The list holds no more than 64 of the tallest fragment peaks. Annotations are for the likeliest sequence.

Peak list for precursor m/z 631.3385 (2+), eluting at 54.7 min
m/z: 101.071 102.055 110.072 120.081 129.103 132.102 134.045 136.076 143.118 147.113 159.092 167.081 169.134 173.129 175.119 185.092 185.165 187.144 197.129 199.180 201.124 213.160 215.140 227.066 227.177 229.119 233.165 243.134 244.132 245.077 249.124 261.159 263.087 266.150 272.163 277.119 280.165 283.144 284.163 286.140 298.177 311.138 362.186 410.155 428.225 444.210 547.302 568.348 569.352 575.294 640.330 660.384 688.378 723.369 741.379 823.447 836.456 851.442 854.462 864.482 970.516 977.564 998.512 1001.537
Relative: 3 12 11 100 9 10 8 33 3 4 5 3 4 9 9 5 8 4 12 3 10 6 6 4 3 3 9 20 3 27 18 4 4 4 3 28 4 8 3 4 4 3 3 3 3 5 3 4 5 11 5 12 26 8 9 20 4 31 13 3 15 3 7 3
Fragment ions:
mz,ion
132.102,y(1) +I
244.132,b(2) +KD
444.210,b(4) +AE
640.330,b(6) +PV
741.379,b(7) +T
854.462,b(8) +I
1001.537,b(9) +F
243.134,y(2)-H2O
723.369,b(7)-H2O
362.186,b(7)-H2O(2+)
836.456,b(8)-H2O
280.165,PVT-H2O internal
298.177,PVT internal
102.055,Imm-E
120.081,Imm-F
Top hit: KDAEPVTIFEI [99%]
Mods: none
Chemical formula: C58H92N12O19
Error: +1.8 ppm
Source protein: tRNA(Thr) (cytosine(32)-N(3))-methyltransferase (ABP140, Q08641)

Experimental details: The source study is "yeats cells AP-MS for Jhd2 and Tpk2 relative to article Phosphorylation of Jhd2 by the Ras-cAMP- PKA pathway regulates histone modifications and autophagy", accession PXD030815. Species of origin: Saccharomyces cerevisiae. Sample details: material: affinity-purified protein complexes from cell lysate; medium: YPD rich medium; time: grown to OD600 1.0; extract: anti-FLAG or IgG bead affinity purification, on-bead trypsin digest. enzyme=trypsin. The spectra come from Q Exactive HF, and fragmentation was by HCD.